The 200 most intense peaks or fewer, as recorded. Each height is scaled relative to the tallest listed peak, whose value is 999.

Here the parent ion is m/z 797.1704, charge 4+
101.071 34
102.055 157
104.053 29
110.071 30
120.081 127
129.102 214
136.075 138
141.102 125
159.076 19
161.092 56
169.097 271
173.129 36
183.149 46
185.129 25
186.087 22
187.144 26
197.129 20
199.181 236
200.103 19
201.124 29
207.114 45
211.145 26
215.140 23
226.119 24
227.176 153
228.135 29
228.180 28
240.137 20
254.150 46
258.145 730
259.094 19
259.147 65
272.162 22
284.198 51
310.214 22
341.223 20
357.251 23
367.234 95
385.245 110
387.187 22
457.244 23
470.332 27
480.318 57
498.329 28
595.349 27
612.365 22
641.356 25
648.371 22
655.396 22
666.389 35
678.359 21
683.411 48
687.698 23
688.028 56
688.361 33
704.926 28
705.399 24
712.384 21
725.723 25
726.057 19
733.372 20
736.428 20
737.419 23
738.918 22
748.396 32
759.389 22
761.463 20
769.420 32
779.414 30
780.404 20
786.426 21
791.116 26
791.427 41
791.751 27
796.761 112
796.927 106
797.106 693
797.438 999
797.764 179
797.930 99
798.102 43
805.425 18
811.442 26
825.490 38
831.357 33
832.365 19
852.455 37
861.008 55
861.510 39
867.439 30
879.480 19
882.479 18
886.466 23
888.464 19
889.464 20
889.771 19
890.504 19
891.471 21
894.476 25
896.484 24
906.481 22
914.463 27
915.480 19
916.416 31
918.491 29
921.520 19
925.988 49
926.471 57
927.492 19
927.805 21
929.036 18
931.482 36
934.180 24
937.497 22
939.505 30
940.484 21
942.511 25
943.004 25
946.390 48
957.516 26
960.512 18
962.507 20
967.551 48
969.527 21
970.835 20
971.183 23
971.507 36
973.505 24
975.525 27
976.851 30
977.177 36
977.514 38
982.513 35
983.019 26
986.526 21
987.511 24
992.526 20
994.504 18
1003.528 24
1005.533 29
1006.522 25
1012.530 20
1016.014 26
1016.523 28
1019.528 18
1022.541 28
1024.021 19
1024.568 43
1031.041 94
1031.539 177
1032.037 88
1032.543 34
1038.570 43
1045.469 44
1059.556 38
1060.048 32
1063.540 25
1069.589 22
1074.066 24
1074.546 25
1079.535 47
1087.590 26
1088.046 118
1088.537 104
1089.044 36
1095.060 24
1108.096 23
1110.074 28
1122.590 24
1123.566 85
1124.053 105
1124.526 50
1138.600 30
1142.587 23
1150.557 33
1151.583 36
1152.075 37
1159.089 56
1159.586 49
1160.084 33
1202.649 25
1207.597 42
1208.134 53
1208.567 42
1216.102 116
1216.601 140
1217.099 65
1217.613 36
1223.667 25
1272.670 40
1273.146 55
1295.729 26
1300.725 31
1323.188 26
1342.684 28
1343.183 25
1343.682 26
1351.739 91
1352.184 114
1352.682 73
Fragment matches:
| m/z | ion |
|---|---|
| 161.09 | y2 +AA |
| 258.15 | y3 +P |
| 387.19 | y4 +E |
| 831.36 | y9 |
| 227.18 | b2 +LL |
| 284.20 | b3 +G |
| 385.25 | b4 +T |
| 498.33 | b5 +I |
| 612.37 | b6 +N |
| 683.41 | b7 +A |
| 969.53 | b11 |
| 704.93 | b15++ |
| 761.46 | b16++ +I |
| 825.49 | b17++ +Q |
| 861.01 | b18++ +A |
| 976.85 | b29+++ |
| 240.14 | y3-H2O |
| 1207.60 | y24-H2O++ |
| 367.23 | b4-H2O |
| 480.32 | b5-H2O |
| 595.35 | b6-NH3 |
| 666.39 | b7-NH3 |
| 736.43 | b8-H2O |
| 737.42 | b8-NH3 |
| 199.18 | a2 |
| 357.25 | a4 |
| 470.33 | a5 |
| 200.10 | internal-AAG |
| 254.15 | internal-LGT-H2O |
| 272.16 | internal-LGT |
| 101.07 | immonium Q |
| 102.06 | immonium E |
| 136.08 | immonium Y |
| 228.18 | b2 13C |
| 259.15 | y3 13C |
| 832.37 | y9 13C |
| 861.51 | b18++ 13C |
| 977.18 | b29+++ 13C |
| 977.51 | b29+++ 13C2 |
Top candidate: LLGTINAAGSALARVIQAYVDKENGGSEEPAA, 0.90
Modified residues: none
Elemental formula: C137H225N39O48
Theoretical neutral mass: 3184.6364 Da
Precursor mass error: +5.0 ppm
Bonds covered: 15 of 31
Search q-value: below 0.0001
Source protein: Large ribosomal subunit protein uL10 (rplJ, B2UQY4)
Organism: Akkermansia muciniphila
Order taken from the database: A8-A11, L12-V15, Y19-E23, N24-E28

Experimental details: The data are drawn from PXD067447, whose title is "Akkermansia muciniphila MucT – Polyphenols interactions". Sample: Akkermansia muciniphila ATCC BAA-835. Conditions of this sample: strain: MucT (ATCC BAA-835); material: cells; medium: basal medium; treatment: vehicle control; time: 21 h. Proteins were proteolysed with trypsin. The instrument in this experiment was Orbitrap Exploris 480; ions were fragmented by HCD.